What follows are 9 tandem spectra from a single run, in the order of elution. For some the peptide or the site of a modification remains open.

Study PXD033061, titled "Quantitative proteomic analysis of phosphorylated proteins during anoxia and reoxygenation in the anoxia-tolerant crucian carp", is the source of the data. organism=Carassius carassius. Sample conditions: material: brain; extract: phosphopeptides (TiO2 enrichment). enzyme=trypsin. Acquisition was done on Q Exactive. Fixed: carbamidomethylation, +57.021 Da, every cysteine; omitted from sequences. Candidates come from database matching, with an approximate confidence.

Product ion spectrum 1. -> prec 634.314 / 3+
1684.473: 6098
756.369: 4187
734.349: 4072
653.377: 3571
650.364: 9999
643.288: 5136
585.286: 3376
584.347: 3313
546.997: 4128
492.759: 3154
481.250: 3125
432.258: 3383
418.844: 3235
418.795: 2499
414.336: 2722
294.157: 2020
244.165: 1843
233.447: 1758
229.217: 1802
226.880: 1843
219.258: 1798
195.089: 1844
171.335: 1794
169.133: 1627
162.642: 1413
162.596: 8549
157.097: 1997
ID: GHVDFSLPSPIS(+79.97)PSRPK, 95%
Bond coverage: 7 of 16
Fragment matches:
244.17,y2
584.35,y5
481.25,y8++
195.09,b2
294.16,b3
643.29,b6
756.37,b7
653.38,y6-H3PO4
432.26,y8-H3PO4++

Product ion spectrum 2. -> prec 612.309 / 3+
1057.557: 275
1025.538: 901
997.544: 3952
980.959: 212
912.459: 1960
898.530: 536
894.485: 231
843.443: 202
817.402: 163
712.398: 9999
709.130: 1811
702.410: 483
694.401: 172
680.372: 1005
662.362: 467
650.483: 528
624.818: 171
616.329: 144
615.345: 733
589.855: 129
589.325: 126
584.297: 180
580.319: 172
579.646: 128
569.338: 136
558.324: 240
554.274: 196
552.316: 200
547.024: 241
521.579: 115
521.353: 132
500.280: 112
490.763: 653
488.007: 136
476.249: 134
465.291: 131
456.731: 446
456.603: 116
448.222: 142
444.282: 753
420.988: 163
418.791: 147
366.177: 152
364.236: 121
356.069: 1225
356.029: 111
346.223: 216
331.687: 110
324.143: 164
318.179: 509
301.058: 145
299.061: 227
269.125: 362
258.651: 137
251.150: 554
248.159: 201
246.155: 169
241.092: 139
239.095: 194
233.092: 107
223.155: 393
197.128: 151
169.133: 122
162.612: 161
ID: HLLTSQYS(+79.97)LPGNPVTK, 99%
Bond coverage: 10 of 15
Fragment matches:
248.16,y2
444.28,y4
558.32,y5
615.35,y6
712.40,y7
251.15,b2
364.24,b3
552.32,b5
680.37,b6
843.44,b7
1057.56,y10-H3PO4
346.22,b3-H2O
662.36,b6-H2O
331.69,b6-H2O++
912.46,b8-H3PO4
456.73,b8-H3PO4++
1025.54,b9-H3PO4
223.16,a2
579.65,prec-H3PO4+++
169.13,int(PV-CO)
197.13,int(PV)
269.13,int(PGN)
366.18,int(PGNP)

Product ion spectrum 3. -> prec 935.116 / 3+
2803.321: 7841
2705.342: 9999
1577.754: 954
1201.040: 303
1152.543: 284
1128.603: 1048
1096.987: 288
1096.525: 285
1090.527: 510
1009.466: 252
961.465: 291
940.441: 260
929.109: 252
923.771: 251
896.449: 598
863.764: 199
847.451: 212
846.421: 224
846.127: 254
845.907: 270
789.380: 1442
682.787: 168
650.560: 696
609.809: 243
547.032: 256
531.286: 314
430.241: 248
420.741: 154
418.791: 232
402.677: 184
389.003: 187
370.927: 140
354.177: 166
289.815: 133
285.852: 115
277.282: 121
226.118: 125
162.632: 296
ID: KSAVQGVS(+79.97)FEIPFDKESTNQTPTGR, 70%; or KS(+79.97)AVQGVSFEIPFDKESTNQTPTGR, 20%
The peaks do not settle the modification site.
Fragment matches for the leading candidate:
430.24,y4
531.29,y5
961.47,y9
1090.53,y10
609.81,y11++
1577.75,y14
789.38,y14++
845.91,y15++
1096.53,y20-H3PO4++
1201.04,y21-NH3++
1128.60,b11-H3PO4
929.11,prec-H2O+++
2803.32,prec

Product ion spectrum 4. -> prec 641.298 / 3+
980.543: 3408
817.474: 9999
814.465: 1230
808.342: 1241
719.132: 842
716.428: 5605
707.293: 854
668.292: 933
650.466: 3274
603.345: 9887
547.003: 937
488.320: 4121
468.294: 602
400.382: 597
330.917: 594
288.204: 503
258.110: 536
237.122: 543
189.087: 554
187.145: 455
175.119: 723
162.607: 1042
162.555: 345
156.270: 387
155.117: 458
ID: TSS(+79.97)IADEGTYTLDSIIR, 75%; or TS(+79.97)SIADEGTYTLDSIIR, 10%; or TSSIADEGT(+79.97)YTLDSIIR, 10%; or T(+79.97)SSIADEGTYTLDSIIR, 5%
The peaks do not settle the modification site.
Fragment matches for the leading candidate:
175.12,y1
288.20,y2
488.32,y4
603.35,y5
716.43,y6
817.47,y7
980.54,y8
189.09,b2
258.11,b3-H3PO4

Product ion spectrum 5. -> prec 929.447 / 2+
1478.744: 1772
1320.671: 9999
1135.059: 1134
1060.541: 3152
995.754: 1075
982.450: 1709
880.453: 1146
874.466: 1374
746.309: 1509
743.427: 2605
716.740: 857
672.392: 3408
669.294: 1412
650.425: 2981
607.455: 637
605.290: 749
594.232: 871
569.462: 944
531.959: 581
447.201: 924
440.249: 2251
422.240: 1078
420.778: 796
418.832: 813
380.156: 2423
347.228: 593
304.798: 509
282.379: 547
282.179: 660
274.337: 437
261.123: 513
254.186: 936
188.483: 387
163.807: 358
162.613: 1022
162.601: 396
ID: S(+79.97)LVGTPYWMAPEVISK, 90%
Bond coverage: 7 of 15
Fragment matches:
347.23,y3
672.39,y6
743.43,y7
874.47,y8
1060.54,y9
1320.67,y11
1478.74,y13
380.16,b3
282.18,b3-H3PO4
440.25,b5-H3PO4
880.45,prec-H3PO4++
261.12,int(PY)
447.20,int(PYW)

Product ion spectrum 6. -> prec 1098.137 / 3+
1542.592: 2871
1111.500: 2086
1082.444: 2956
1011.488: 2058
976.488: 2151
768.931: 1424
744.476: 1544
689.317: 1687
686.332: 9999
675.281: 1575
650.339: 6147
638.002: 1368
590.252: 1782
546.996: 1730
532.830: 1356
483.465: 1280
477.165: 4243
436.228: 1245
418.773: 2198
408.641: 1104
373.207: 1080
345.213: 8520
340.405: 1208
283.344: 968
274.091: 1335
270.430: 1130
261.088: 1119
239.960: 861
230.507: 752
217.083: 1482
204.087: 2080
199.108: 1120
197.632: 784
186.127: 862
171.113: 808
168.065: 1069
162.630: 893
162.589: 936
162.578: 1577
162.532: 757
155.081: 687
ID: SEMEIVASTVSSEETAVEAMETQS(+79.97)PEDPTK, 75%; or SEMEIVASTVSSEETAVEAMET(+79.97)QSPEDPTK, 15%
The peaks do not settle the modification site.
Fragment matches for the leading candidate:
345.21,y3
686.33,y6
1082.44,y9
1542.59,y13
217.08,b2
477.17,b4
590.25,b5
689.32,b6
171.11,int(VA)
199.11,int(PT)
261.09,int(EM)

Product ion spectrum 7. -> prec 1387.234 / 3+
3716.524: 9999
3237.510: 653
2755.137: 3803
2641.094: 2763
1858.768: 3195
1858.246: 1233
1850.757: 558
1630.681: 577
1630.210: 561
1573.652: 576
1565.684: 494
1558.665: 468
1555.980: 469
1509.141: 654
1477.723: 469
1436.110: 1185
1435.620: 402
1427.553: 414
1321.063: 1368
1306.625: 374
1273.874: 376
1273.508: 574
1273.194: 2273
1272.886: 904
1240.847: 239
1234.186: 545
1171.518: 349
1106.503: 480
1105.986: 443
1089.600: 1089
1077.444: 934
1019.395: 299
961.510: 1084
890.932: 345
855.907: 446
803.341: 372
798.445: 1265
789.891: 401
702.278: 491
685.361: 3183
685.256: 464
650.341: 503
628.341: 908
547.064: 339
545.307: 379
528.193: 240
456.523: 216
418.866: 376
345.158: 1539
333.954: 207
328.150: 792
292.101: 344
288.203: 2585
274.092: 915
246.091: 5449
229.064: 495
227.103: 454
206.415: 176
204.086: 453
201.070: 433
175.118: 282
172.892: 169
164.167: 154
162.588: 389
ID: MNVPETMNEFLDMS(+79.97)DDEGEDAMTGDTDKYLGPQDLR, 90%
Bond coverage: 15 of 35
Fragment matches:
175.12,y1
288.20,y2
628.34,y5
685.36,y6
798.45,y7
961.51,y8
1089.60,y9
545.31,y9++
1477.72,y13
789.89,y14++
890.93,y16++
1105.99,y20++
1427.55,y25++
246.09,b2
345.16,b3
803.34,b7
2641.09,y24-H3PO4
1321.06,y24-H3PO4++
1850.76,y32-H2O++
229.06,b2-NH3
227.10,int(PE)
328.15,int(PET)
702.28,int(PETMNE)

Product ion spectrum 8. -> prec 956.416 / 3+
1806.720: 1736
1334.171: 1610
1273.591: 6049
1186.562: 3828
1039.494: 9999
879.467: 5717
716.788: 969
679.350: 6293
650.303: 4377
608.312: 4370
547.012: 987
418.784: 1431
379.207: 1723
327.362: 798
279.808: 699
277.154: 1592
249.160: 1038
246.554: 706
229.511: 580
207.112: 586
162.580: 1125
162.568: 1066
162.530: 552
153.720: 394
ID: IYIDS(+79.97)PTNTSIS(+79.97)AASFCSLATQGFR, 35%; or IYIDS(+79.97)PTNTS(+79.97)ISAASFCSLATQGFR, 20%; or IYIDS(+79.97)PTNT(+79.97)SISAASFCSLATQGFR, 10%; or IYIDS(+79.97)PT(+79.97)NTSISAASFCSLATQGFR, 10%; or something else, 25%
The peaks do not settle the modification site.
Fragment matches for the leading candidate:
379.21,y3
608.31,y5
679.35,y6
879.47,y8
1039.49,y9
1186.56,y10
1273.59,y11
277.15,b2
249.16,a2

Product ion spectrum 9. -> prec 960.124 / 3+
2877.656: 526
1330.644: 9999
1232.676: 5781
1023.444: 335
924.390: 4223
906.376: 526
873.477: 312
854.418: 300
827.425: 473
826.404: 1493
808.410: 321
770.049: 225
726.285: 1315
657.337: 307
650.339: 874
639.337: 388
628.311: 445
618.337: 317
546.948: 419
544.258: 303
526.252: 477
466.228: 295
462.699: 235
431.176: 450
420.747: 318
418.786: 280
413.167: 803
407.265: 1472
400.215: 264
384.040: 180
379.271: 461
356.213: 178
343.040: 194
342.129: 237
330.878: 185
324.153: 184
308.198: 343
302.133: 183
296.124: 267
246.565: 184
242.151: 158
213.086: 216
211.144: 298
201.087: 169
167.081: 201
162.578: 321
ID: ETEALLQSIGIS(+79.97)PEPPLVPTPMS(+79.97)PSK, 50%; or ETEALLQSIGIS(+79.97)PEPPLVPTPMSPS(+79.97)K, 15%; or ETEALLQS(+79.97)IGISPEPPLVPTPMS(+79.97)PSK, 15%; or ETEALLQS(+79.97)IGISPEPPLVPTPMSPS(+79.97)K, 5%
The peaks do not settle the modification site.
Fragment matches for the leading candidate:
726.29,y6
924.39,y8
462.70,y8++
1023.44,y9
1330.64,y12
431.18,b4
544.26,b5
657.34,b6
400.22,y4-H3PO4
628.31,y6-H3PO4
826.40,y8-H3PO4
906.38,y8-H2O
1232.68,y12-H3PO4
213.09,b2-H2O
342.13,b3-H2O
413.17,b4-H2O
526.25,b5-H2O
639.34,b6-H2O
854.42,b8-H2O
201.09,int(EA)
211.14,int(PL)
302.13,int(TEA)
308.20,int(PPL)
324.15,int(PEP)
407.27,int(PPLV)